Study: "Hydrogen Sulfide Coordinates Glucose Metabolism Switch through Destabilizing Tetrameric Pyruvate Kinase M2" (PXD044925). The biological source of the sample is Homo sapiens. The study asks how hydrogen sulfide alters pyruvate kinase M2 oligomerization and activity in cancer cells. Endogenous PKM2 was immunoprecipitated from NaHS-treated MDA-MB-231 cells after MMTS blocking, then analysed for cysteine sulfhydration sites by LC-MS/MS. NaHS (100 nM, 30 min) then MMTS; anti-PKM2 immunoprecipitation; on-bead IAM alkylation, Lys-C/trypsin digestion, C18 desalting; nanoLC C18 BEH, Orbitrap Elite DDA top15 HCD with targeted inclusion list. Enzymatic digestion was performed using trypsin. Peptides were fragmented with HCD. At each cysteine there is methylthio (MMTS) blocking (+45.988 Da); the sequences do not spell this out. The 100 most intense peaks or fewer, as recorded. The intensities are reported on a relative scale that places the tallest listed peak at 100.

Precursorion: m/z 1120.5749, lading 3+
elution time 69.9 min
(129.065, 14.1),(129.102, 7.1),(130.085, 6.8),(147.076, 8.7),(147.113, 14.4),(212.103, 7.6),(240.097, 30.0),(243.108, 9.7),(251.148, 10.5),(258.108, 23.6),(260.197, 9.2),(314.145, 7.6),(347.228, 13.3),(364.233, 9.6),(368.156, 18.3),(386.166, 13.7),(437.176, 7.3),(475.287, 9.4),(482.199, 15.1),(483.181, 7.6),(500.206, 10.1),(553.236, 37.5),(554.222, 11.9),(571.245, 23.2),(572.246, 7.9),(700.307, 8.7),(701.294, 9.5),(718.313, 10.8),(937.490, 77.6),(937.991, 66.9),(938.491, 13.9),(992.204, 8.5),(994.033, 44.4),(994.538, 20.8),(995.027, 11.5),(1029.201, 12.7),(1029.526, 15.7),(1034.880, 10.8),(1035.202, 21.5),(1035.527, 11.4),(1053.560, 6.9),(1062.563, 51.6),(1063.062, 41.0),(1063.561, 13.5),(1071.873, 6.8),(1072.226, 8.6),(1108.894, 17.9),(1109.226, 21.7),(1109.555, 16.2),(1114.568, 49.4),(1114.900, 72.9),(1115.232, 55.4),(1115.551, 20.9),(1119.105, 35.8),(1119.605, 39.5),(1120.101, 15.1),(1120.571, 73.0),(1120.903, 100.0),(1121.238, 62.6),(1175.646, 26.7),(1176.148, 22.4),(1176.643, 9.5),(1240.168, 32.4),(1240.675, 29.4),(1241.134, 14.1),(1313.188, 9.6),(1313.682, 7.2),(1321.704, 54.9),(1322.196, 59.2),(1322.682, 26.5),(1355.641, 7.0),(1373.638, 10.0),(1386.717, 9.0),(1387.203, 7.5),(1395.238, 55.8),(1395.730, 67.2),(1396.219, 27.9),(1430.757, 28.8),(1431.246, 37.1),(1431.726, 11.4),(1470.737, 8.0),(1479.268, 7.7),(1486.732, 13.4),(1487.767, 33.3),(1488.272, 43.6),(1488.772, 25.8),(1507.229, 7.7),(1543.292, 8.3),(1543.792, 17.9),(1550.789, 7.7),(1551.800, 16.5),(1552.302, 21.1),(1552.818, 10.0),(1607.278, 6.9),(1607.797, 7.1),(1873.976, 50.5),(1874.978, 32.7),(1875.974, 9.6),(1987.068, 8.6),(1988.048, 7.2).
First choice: EQQNAFYEILHLPNLTEEQRNGFIQSLK, probability 0.99
Calculated monoisotopic mass: 3358.6946 Da; Matched intensity: 80%; Backbone bonds with an ion: 14 of 27; Protein's organism: Staphylococcus aureus
Ion assignments:
147.113 → y1
260.197 → y2
347.228 → y3
475.287 → y4
1873.976 → y16
937.490 → y16++
1987.068 → y17
994.033 → y17++
1062.563 → y18++
1175.646 → y20++
1240.168 → y21++
1321.704 → y22++
1395.238 → y23++
1430.757 → y24++
1487.767 → y25++
1551.800 → y26++
258.108 → b2
386.166 → b3
500.206 → b4
571.245 → b5
718.313 → b6
1373.638 → b11
1486.732 → b12
1507.229 → b25++
1607.278 → b27++
129.102 → y1-H2O
130.085 → y1-NH3
1431.726 → y12-NH3
1053.560 → y18-H2O++
1313.188 → y22-NH3++
1386.717 → y23-NH3++
1479.268 → y25-NH3++
1543.292 → y26-NH3++
240.097 → b2-H2O
368.156 → b3-H2O
482.199 → b4-H2O
483.181 → b4-NH3
553.236 → b5-H2O
554.222 → b5-NH3
700.307 → b6-H2O
701.294 → b6-NH3
1355.641 → b11-H2O
1114.568 → precursor-H2O+++
1120.571 → precursor+++
212.103 → PN internal
243.108 → QN internal
251.148 → LH internal
314.145 → QNA internal
364.233 → ILH internal
572.246 → b5 M+1
937.991 → y16++ M+1
938.491 → y16++ M+2
994.538 → y17++ M+1
1063.062 → y18++ M+1
1063.561 → y18++ M+2
1114.900 → precursor-H2O+++ M+1
1115.232 → precursor-H2O+++ M+2
1120.903 → precursor+++ M+1
1121.238 → precursor+++ M+2
1176.148 → y20++ M+1
1176.643 → y20++ M+2
1240.675 → y21++ M+1
1313.682 → y22-NH3++ M+1
1322.196 → y22++ M+1
1395.730 → y23++ M+1
1488.272 → y25++ M+1
1488.772 → y25++ M+2
1543.792 → y26-NH3++ M+1
1552.302 → y26++ M+1
1874.978 → y16 M+1
1875.974 → y16 M+2